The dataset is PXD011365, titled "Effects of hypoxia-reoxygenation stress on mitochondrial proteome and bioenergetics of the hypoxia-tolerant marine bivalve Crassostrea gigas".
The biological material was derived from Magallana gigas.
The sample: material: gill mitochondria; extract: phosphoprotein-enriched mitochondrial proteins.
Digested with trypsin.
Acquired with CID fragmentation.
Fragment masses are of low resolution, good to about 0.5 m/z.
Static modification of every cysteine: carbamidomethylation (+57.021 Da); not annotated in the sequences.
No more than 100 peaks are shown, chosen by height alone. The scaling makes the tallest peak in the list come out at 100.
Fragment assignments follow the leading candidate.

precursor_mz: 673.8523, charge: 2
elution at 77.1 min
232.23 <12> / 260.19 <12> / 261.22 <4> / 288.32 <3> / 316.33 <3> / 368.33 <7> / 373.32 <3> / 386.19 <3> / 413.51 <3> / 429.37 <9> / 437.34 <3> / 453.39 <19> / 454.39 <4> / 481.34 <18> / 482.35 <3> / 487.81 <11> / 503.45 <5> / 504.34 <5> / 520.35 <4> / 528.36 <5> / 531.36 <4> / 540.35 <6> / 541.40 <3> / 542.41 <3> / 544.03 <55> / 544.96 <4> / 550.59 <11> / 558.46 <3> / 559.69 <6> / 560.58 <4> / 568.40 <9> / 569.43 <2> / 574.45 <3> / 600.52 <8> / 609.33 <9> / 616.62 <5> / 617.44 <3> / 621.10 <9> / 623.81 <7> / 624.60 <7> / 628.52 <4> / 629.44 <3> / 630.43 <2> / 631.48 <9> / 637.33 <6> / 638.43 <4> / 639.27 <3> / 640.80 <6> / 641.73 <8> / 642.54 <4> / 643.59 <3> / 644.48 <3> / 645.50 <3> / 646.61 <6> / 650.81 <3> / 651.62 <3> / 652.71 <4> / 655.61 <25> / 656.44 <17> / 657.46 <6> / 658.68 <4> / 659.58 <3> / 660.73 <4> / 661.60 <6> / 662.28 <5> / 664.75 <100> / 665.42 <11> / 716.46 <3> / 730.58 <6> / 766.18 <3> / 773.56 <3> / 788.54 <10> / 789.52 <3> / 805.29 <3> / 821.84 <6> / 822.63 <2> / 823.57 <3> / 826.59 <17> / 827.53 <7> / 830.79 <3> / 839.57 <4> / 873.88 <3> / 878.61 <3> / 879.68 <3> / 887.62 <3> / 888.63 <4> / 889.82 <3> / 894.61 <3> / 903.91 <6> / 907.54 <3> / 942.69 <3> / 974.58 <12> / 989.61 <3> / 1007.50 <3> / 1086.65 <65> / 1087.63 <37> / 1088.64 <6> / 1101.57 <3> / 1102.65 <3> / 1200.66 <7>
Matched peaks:
574.45  y5
631.48  y6
730.58  y7
974.58  y9
487.81  y9^2
609.33  y12^2
373.32  b4
716.46  b7
773.56  b8
664.75  p-H2O^2
Ranking:
  [+42.0106]-SVGSPM[+15.9949]VGSLQVK | confident, 98%
Modifications: acetylation on the N-terminus and oxidation on M6; Chemical formula: C57H99N15O20S; Calculated mass: 1345.6912 Da; Precursor error: -0.8 ppm; Explained intensity: 20%; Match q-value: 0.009; Precursor neutral mass: 1345.690 Da